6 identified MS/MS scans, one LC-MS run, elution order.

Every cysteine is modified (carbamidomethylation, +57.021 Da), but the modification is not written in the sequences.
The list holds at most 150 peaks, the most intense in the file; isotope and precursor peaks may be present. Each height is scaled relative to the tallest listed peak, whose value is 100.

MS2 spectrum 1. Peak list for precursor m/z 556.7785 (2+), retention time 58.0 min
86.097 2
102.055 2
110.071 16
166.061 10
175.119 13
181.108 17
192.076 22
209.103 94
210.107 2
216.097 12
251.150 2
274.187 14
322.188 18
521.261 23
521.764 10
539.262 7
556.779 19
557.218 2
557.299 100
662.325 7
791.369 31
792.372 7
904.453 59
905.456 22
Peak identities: b2 at 209.10 | y7 at 904.45 | y6 at 791.37 | y8^2 at 521.26 | y7 iso1 at 905.46 | parent^2 at 556.78 | b3 at 322.19 | a2 at 181.11 | immonium H at 110.07 | y2 at 274.19 | y1 at 175.12 | y8^2 iso1 at 521.76 | y6 iso1 at 792.37 | y5 at 662.33 | b2 iso1 at 210.11 | internal HL at 251.15 | immonium L/I at 86.10 | immonium E at 102.06
Candidates, best first:
- AHLEQMEVR (secure, 99%)
Share of listed intensity explained: 70%; Cleavages seen: 6 of 8; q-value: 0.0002; Protein's organism: Pseudomonas putida; Neutral mass: 1111.542 Da

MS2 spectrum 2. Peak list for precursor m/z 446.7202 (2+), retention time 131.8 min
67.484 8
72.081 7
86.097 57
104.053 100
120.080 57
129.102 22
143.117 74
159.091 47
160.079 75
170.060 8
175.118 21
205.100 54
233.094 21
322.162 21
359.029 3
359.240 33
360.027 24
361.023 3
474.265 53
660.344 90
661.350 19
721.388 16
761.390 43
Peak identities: immonium M at 104.05 | y5 at 660.34 | immonium L/I at 86.10 | a2 at 205.10 | y4 at 474.27 | immonium W at 159.09 | y6 at 761.39 | y3 at 359.24 | y1 at 175.12 | y5-NH3^2 at 322.16 | b2 at 233.09 | y5 iso1 at 661.35
Candidates, best first:
- MTWDALR (secure, 99%)
Share of listed intensity explained: 65%; Cleavages seen: 5 of 6; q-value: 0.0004; Protein's organism: Pseudomonas putida; Neutral mass: 891.426 Da

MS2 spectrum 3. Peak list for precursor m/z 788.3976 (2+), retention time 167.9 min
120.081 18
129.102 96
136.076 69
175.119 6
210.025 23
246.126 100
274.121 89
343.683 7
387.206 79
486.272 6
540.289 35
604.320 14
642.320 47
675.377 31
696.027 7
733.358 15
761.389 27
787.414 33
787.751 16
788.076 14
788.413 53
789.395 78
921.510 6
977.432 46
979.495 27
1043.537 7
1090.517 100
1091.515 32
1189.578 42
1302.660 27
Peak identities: y9 at 1090.52 | a2 at 246.13 | b2 at 274.12 | b3 at 387.21 | y8 at 977.43 | y10 at 1189.58 | y9 iso1 at 1091.52 | y11 at 1302.66 | immonium F at 120.08 | y6 at 733.36 | y5 at 604.32 | b4 at 486.27 | y1 at 175.12
Candidates, best first:
- CILVIEDEPNFAR (secure, 99%)
Share of listed intensity explained: 50%; Cleavages seen: 7 of 12; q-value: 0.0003; Protein's organism: Pseudomonas putida; Neutral mass: 1574.781 Da

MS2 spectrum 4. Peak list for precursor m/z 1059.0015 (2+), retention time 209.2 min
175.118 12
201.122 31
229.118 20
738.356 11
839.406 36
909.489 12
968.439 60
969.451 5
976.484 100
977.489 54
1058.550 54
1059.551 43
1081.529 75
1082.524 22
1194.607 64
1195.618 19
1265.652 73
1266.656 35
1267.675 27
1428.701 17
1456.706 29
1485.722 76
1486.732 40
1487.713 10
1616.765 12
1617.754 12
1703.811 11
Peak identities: y13 at 1485.72 | y9 at 1081.53 | y11 at 1265.65 | y10 at 1194.61 | y8 at 968.44 | y13 iso1 at 1486.73 | y7 at 839.41 | y11 iso1 at 1266.66 | a2 at 201.12 | y9 iso1 at 1082.52 | b2 at 229.12 | y10 iso1 at 1195.62 | y12 at 1428.70 | y14 at 1616.77 | y1 at 175.12 | y15 at 1703.81 | y6 at 738.36
Candidates, best first:
- DIANSMGYALLETNTNFSR (secure, 99%)
Share of listed intensity explained: 64%; Cleavages seen: 12 of 18; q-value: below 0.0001; Protein's organism: Pseudomonas putida; Neutral mass: 2115.988 Da

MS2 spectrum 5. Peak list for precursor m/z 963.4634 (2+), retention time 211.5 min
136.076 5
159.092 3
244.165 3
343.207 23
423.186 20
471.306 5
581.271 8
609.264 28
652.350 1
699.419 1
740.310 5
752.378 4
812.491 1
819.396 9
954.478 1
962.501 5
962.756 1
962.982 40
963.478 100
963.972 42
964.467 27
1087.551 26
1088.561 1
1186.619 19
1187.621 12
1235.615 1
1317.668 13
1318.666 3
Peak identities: b5 at 609.26 | y9 at 1087.55 | y3 at 343.21 | b4 at 423.19 | y10 at 1186.62 | y11 at 1317.67 | y10 iso1 at 1187.62 | a5 at 581.27 | y4 at 471.31 | b6 at 740.31 | y12^2 at 752.38 | y11 iso1 at 1318.67 | immonium W at 159.09 | y7 at 812.49 | y6 at 699.42 | y9 iso1 at 1088.56 | parent-H2O^2 at 954.48
Candidates, best first:
- (pyro)-QPVDWMVCDIVEKPAR (secure, 99%)
Share of listed intensity explained: 43%; Cleavages seen: 8 of 15; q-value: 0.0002; Protein's organism: Pseudomonas putida; Neutral mass: 1924.912 Da

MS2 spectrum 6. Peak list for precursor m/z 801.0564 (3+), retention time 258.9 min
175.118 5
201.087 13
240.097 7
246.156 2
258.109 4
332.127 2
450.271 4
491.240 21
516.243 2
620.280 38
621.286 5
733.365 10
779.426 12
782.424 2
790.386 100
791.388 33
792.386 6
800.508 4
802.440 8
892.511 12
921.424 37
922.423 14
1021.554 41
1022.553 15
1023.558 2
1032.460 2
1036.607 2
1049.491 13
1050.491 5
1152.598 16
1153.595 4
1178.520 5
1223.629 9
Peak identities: y7 at 790.39 | b9 at 1021.55 | y5 at 620.28 | y8 at 921.42 | y7 iso1 at 791.39 | y4 at 491.24 | b10 at 1152.60 | b9 iso1 at 1022.55 | y8 iso1 at 922.42 | internal AE at 201.09 | y9 at 1049.49 | b8 at 892.51 | b7 at 779.43 | y6 at 733.37 | b11 at 1223.63 | internal EQ-H2O at 240.10 | y7 iso2 at 792.39 | y10 at 1178.52 | y5 iso1 at 621.29 | y9 iso1 at 1050.49 | y1 at 175.12 | b10 iso1 at 1153.60 | b4 at 450.27 | internal EQ at 258.11 | y2 at 246.16 | y9-H2O^2 at 516.24 | internal EMA at 332.13 | b9 iso2 at 1023.56 | y9-NH3 at 1032.46
Candidates, best first:
- (pyro)-QKPITDLLEMAEQMGIENMAR (secure, 99%)
Share of listed intensity explained: 96%; Cleavages seen: 14 of 20; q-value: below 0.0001; Protein's organism: Pseudomonas putida; Neutral mass: 2400.147 Da

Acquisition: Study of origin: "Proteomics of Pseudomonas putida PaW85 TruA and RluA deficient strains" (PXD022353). The sample was obtained from Pseudomonas putida KT2440. Enzyme: trypsin. MS used: LTQ Orbitrap XL.